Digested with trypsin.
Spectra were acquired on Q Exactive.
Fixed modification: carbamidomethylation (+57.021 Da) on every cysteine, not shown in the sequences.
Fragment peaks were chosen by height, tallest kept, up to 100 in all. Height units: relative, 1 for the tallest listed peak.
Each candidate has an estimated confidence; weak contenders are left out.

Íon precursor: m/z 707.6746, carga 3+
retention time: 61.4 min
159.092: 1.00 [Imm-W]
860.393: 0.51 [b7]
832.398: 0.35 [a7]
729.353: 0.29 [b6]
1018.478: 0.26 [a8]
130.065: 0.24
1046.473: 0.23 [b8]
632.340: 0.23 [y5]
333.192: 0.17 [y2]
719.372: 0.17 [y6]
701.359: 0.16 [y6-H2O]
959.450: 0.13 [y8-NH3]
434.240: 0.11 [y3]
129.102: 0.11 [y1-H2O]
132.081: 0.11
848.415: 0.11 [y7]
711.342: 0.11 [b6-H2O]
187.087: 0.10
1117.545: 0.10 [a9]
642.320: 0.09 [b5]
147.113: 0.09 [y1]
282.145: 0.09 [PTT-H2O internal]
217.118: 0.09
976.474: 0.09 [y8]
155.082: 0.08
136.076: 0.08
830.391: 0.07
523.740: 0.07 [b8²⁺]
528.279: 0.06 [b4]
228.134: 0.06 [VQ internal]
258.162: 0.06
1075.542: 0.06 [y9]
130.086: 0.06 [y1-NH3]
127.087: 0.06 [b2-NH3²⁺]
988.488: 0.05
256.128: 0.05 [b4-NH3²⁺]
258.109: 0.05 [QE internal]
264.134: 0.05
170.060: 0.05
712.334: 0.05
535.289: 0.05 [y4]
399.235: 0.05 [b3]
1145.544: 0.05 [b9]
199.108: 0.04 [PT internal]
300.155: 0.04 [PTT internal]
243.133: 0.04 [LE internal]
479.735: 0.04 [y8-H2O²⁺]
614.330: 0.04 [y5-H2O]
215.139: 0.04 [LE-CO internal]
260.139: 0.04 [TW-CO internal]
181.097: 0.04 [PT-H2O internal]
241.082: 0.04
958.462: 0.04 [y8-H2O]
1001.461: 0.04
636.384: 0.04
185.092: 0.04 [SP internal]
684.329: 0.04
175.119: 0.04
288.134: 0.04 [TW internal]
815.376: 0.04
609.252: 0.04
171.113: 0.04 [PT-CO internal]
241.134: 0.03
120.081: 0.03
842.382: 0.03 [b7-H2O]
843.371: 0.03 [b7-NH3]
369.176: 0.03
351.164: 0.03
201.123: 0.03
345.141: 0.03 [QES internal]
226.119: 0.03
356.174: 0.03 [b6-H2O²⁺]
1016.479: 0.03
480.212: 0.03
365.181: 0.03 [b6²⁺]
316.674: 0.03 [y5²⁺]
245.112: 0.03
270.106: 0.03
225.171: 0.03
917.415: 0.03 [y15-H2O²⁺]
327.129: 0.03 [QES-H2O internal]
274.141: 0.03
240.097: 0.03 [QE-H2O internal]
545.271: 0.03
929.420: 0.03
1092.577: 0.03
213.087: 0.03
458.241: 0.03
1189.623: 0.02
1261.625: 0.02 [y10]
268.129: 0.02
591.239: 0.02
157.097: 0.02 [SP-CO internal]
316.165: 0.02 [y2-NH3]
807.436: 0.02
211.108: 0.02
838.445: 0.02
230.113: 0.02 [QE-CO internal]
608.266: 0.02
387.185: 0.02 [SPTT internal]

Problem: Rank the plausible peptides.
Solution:
1. RLEENSMWVQESPTTWK	confident, 99%

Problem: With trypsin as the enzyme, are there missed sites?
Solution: 1, after R1.